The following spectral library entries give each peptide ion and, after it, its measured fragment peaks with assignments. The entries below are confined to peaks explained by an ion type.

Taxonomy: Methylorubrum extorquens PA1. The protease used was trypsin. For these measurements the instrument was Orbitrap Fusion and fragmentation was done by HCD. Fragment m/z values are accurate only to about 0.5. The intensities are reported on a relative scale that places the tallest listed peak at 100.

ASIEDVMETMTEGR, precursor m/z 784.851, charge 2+
m_z 1297.67 | i 33 | label y11
m_z 1169.61 | i 20 | label y10 isotope
m_z 1168.54 | i 89 | label y10
m_z 1107.63 | i 16 | label b10
m_z 1054.61 | i 13 | label y9 isotope
m_z 1053.56 | i 52 | label y9
m_z 955.38 | i 26 | label y8 isotope
m_z 954.42 | i 100 | label y8
m_z 824.46 | i 42 | label y7 isotope
m_z 823.35 | i 87 | label y7
m_z 694.37 | i 55 | label y6
m_z 615.34 | i 25 | label b6
m_z 593.20 | i 22 | label y5
m_z 462.12 | i 41 | label y4
m_z 373.19 | i 28 | label a4
m_z 361.13 | i 14 | label y3
m_z 254.18 | i 36 | label b3-H2O
m_z 232.13 | i 35 | label y2
m_z 175.15 | i 13 | label y1
m_z 158.97 | i 16 | label b2
Reliability: 99%

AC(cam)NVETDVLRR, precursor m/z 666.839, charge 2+
m_z 1158.65 | i 40 | label b10
m_z 871.67 | i 41 | label y7-NH3 or b8-H2O
m_z 759.49 | i 24 | label y6
m_z 658.13 | i 94 | label parent-H2O++
m_z 544.31 | i 13 | label y4 isotope
m_z 543.42 | i 70 | label y4
m_z 526.29 | i 12 | label y4-H2O isotope
m_z 525.40 | i 27 | label y4-H2O
m_z 445.16 | i 33 | label b4
m_z 346.21 | i 13 | label b3
m_z 232.12 | i 42 | label b2
m_z 175.10 | i 100 | label y1
Reliability: 99%